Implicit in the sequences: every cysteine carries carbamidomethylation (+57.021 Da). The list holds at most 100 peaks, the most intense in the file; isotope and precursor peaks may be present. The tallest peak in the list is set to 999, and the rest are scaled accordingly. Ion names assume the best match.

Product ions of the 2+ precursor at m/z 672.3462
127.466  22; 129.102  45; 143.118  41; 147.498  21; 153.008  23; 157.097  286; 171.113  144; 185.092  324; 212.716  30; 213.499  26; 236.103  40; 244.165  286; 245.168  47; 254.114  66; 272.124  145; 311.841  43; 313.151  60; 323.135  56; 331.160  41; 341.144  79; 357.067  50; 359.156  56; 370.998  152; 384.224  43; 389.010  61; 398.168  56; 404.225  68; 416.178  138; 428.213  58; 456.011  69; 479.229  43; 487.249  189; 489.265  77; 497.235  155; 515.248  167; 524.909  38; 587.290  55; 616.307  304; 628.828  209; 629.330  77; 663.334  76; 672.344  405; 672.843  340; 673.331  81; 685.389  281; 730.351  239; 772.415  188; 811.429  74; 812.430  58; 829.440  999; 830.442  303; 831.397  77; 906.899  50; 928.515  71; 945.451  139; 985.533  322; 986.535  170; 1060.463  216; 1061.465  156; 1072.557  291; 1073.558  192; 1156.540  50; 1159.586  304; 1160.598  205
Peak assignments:
y9	829.440
precursor++	672.344
precursor++ isotope	672.843
b2	185.092
y11	985.533
y13	1159.586
y9 isotope	830.442
y12	1072.557
a2	157.097
y2	244.165
y7	685.389
y14++	628.828
y13 isotope	1160.598
y12 isotope	1073.558
a6	487.249
y8	772.415
y11 isotope	986.535
b6	515.248
b6-H2O	497.235
b3	272.124
b5	416.178
b4-H2O	341.144
y5	489.265
y14++ isotope	629.330
precursor-H2O++	663.334
y9-H2O	811.429
y10	928.515
b3-H2O	254.114
y9-H2O isotope	812.430
internal PSSGV	428.213
b4	359.156
b5-H2O	398.168
y2 isotope	245.168
y1-H2O	129.102
y4-H2O	384.224
a4	331.160
Proposed sequence: SPSSGVGSPVSGTPK
Estimated confidence: very high
Modified residues: none
Elemental formula: C56H94N16O22
Precursor mass error: +3.7 ppm
Intensity explained: 74%
Protein match: Dual specificity protein phosphatase 10 (DUSP10, Q9Y6W6)
Measured neutral mass: 1342.678 Da

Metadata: The sample under study is from Homo sapiens. Fragmentation used: HCD.